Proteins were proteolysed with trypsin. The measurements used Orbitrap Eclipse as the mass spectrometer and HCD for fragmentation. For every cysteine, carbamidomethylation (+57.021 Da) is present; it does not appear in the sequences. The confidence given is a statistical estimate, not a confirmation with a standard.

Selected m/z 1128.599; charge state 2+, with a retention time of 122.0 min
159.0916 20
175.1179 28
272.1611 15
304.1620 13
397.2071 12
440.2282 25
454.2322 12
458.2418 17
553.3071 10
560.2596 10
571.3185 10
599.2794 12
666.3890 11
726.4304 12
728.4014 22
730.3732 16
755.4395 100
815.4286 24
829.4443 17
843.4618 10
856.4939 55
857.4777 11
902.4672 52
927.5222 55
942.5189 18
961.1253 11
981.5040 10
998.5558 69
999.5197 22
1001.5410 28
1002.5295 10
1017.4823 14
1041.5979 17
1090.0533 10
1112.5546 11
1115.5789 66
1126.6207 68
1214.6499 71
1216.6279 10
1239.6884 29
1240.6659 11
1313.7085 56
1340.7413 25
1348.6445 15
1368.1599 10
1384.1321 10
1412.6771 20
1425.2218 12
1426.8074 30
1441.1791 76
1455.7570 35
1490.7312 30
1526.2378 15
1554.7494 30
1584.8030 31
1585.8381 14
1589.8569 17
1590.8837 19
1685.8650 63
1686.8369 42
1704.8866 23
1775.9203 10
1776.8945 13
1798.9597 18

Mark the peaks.
159.0916 is imm. W | 175.1179 is y1 | 272.1611 is b3 | 304.1620 is y2 | 440.2282 is b4-H2O | 458.2418 is b4 | 553.3071 is b5-H2O | 571.3185 is b5 | 728.4014 is y13++ | 755.4395 is y6 | 856.4939 is y7 | 927.5222 is y8 | 998.5558 is y9 | 1017.4823 is b9 | 1112.5546 is b10-H2O | 1126.6207 is y10 | 1239.6884 is y11 | 1340.7413 is y12 | 1455.7570 is y13 | 1584.8030 is y14 | 1685.8650 is y15 | 1798.9597 is y16

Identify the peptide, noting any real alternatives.
GLTWLTEDTLQAATPLQIER, probability 99%
Likely co-fragmented peptide: VLGPLADYLVVNVSSPNTAGLR (2+, m/z 1128.12): 815.4286 is y8 | 829.4443 is b8 | 902.4672 is y9 | 1041.5979 is b10 | 1115.5789 is y11 | 1214.6499 is y12 | 1313.7085 is y13 | 1589.8569 is y15 | 1704.8866 is y16 | 1775.9203 is y17